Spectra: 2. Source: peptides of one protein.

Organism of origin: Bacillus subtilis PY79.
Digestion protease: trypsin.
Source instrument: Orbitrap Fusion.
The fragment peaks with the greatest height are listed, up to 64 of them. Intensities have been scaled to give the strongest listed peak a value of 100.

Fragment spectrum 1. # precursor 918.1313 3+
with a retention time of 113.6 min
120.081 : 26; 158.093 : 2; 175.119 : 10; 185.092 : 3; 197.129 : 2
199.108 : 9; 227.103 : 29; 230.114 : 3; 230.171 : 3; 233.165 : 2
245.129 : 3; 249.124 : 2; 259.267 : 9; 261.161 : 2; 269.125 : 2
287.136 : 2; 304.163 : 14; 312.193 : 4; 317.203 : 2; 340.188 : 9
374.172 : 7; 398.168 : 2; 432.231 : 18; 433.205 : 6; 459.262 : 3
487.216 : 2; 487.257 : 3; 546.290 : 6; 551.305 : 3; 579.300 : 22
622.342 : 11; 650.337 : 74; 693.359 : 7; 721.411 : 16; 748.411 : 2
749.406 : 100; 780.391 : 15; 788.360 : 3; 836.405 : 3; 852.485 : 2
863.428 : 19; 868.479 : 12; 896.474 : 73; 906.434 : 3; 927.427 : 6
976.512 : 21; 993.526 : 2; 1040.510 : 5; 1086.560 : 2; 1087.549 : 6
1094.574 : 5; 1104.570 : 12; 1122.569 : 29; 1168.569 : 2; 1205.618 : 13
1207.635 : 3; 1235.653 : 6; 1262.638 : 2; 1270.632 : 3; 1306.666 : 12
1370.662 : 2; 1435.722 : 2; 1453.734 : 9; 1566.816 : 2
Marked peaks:
175.119 y1 +R
304.163 y2 +E
433.205 y3 +E
546.290 y4 +L
693.359 y5 +F
780.391 y6 +S
927.427 y7 +M[Oxidation]
1040.510 y8 +L
1168.569 y9 +Q
1370.662 y11 +TT
1087.549 y18++
317.203 b1 +[TMT6plex]-S
432.231 b2 +D
579.300 b3 +F
650.337 b4 +A
749.406 b5 +V
896.474 b6 +F
993.526 b7 +P
1122.569 b8 +E
1235.653 b9 +I
158.093 y1-NH3
287.136 y2-NH3
863.428 y7-CH4SO
976.512 y8-CH4SO
1104.570 y9-CH4SO
1205.618 y10-CH4SO
1306.666 y11-CH4SO
1453.734 y12-CH4SO
1566.816 b12-H2O
551.305 a3
622.342 a4
721.411 a5
868.479 a6
1094.574 a8
199.108 internal PE-CO
227.103 internal PE
230.114 internal TQ
233.165 internal IF-CO
245.129 internal FP
249.124 internal FT
261.161 internal IF
340.188 internal PEI
374.172 internal FPE
487.257 internal FPEI
120.081 imm. F
230.171 intact tag
ID: [TMT6plex]-SDFAVFPEIFTTQLM[Oxidation]SFLEER
Confidence in the match: confident
Next best: n/a

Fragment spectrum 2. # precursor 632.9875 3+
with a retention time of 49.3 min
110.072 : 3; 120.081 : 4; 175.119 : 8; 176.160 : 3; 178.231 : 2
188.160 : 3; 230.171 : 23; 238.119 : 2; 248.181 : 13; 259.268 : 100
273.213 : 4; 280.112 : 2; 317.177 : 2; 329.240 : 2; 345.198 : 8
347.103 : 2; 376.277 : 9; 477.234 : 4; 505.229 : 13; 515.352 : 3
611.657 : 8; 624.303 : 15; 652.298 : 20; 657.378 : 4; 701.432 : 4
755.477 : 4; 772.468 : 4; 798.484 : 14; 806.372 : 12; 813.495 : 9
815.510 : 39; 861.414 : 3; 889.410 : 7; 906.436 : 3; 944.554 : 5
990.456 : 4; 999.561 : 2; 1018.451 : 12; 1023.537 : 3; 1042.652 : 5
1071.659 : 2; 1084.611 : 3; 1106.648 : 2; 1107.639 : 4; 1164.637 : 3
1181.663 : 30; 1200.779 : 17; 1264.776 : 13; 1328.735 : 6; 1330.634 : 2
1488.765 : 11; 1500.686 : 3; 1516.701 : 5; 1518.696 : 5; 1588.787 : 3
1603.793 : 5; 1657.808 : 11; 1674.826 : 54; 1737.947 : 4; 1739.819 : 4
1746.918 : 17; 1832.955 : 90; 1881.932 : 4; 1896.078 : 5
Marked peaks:
175.119 y1 +R
815.510 y4 +PWK[TMT6plex]
944.554 y5 +E
345.198 b1 +[TMT6plex]-D
505.229 b2 +C[Carbamidomethyl]
652.298 b3 +F
806.372 b5 +PG
515.352 y2-NH3
701.432 y3-NH3
798.484 y4-NH3
1084.611 y7-CH4SO
1181.663 y8-CH4SO
1328.735 y9-CH4SO
1488.765 y10-CH4SO
889.410 b6-CH4SO
1018.451 b7-CH4SO
477.234 a2
624.303 a3
611.657 prec-CH4SO+++
120.081 imm. F
230.171 intact tag
ID: [TMT6plex]-DC[Carbamidomethyl]FPGM[Oxidation]EPWK[TMT6plex]R
Confidence in the match: confident
Next best: n/a

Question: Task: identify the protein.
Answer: Probable hydrolase YhcX (yhcX, P54608).

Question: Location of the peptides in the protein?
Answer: DCFPGMEPWKR (33-43), SDFAVFPEIFTTQLMSFLEER (263-283).

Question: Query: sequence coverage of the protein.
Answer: The protein has 513 residues and they cover 32 of them (6%).